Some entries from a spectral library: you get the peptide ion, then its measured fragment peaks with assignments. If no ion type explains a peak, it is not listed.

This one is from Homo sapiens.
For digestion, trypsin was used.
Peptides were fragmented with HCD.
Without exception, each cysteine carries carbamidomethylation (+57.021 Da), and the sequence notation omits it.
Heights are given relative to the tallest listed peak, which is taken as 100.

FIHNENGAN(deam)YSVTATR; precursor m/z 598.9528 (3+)
110.07 3 imm(H)
120.08 11 imm(F)
136.08 45 imm(Y)
175.12 14 y1
223.11 3 internal YS-CO
233.09 4 internal YS-H2O
251.10 14 internal YS
252.11 6 internal HN
259.14 3 y2-NH3
276.17 8 y2
347.20 21 y3
398.22 4 b3
448.25 100 y4
491.21 4 b9-NH3++
512.26 4 b4
547.32 41 y5
634.35 63 y6
641.30 5 b5
797.41 14 y7
812.37 5 b7
883.40 5 b8
912.44 15 y8
981.41 5 b9-NH3
998.43 15 b9
Assignment confidence: very high, 99%

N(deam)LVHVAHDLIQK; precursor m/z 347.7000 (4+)
110.07 41 imm(H)
129.10 42 y1-H2O
130.09 18 y1-NH3
147.11 19 y1
201.13 100 a2
209.14 17 internal VH-CO
229.12 11 b2
237.14 43 internal VH
257.16 18 y2-H2O
258.15 36 b7+++
275.17 14 y2
354.20 76 y9+++
377.22 18 y6++
386.71 24 b7++
387.23 79 y10+++
388.26 13 y3
412.74 14 y7++
462.27 25 y8++
501.34 11 y4
530.80 31 y9++
616.37 18 y5
Assignment confidence: very high, 99%

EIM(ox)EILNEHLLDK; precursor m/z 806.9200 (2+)
129.10 30 y1-H2O
147.11 37 y1
215.14 44 a2
262.14 37 y2
277.09 46 internal M(ox)E
372.16 100 b3-H2O
375.22 28 y3
390.17 36 b3
488.31 19 y4
501.20 60 b4-H2O
625.37 27 y5
653.85 19 y11-CH4SO++
685.86 32 y11++
754.41 20 y6
797.91 24 precursor-H2O++
868.45 77 y7
981.54 96 y8
1094.62 23 y9
1223.66 30 y10
Assignment confidence: very high, 99%

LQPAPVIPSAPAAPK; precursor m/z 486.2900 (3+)
129.10 41 y1-H2O
130.09 18 y1-NH3
147.11 33 y1
225.12 23 b2-NH3
238.12 18 internal PSA-H2O
240.14 29 internal APA
242.15 73 b2
244.17 59 y2
256.13 13 internal PSA
266.15 26 internal PAP
310.21 28 internal PVI
365.22 68 internal PAPV
410.24 19 b4
483.29 44 y5
495.26 34 internal PSAPAA
554.33 20 y6
606.36 25 b6
641.36 37 y7
738.42 100 y8
Assignment confidence: very high, 99%

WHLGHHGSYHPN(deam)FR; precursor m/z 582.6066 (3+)
110.07 29 imm(H)
120.08 3 imm(F)
159.09 13 imm(W)
175.12 9 y1
195.09 12 internal GH
251.15 5 internal HL
305.16 6 y2-NH3
308.17 4 internal HLG
322.19 100 y2
324.15 38 b2
336.17 3 y5++
437.23 8 b3
445.23 3 internal HLGH
534.27 20 y4
671.33 6 y5
921.42 6 y7
978.44 16 y8
1115.51 7 y9
Assignment confidence: very high, 99%